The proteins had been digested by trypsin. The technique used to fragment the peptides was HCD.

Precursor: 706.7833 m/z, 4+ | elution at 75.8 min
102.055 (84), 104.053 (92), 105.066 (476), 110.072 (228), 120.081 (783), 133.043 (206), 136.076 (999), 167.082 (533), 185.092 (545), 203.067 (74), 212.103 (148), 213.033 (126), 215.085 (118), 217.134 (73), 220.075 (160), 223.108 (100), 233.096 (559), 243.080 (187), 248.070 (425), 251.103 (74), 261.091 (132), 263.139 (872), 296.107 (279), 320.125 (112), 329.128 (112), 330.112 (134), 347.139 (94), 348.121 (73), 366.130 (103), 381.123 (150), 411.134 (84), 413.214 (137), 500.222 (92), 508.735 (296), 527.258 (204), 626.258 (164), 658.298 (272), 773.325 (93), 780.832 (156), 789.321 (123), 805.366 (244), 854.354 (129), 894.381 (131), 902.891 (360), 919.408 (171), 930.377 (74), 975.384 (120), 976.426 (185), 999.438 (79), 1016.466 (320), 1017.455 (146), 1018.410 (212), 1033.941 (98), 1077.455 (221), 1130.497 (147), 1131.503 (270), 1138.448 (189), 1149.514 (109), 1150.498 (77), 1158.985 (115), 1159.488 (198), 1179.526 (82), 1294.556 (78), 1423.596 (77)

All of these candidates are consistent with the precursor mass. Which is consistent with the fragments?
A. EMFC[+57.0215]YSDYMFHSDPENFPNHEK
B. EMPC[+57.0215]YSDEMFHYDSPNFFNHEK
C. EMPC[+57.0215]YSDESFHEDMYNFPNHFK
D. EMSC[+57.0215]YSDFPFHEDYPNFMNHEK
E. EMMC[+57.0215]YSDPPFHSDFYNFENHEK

The answer is D.

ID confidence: very strong, 99%
Annotated peaks:
102.055 a1
104.053 immonium M
110.072 immonium H
120.081 immonium F
133.043 immonium C(cam)
136.076 immonium Y
203.067 int SD
212.103 int PN
220.075 int SC[+57.0215]-CO
223.108 int YS-CO
233.096 a2
243.080 b2-H2O
248.070 int SC[+57.0215]
251.103 int YS
261.091 b2
320.125 a3
330.112 b3-H2O
348.121 b3
366.130 int YSD
411.134 int SC[+57.0215]Y
413.214 y3
500.222 y8-NH3(2+)
508.735 y8(2+)
527.258 y4
626.258 int PFHED
658.298 y5
780.832 y12(2+)
789.321 int PFHEDY
805.366 y6
894.381 y14-NH3(2+)
902.891 y14(2+)
919.408 y7
976.426 y15(2+)
999.438 y8-NH3
1016.466 y8
1033.941 y16(2+)
1077.455 y17(2+)
1158.985 y18(2+)
1159.488 y18(2+) isotope
1179.526 y9
1294.556 y10
1423.596 y11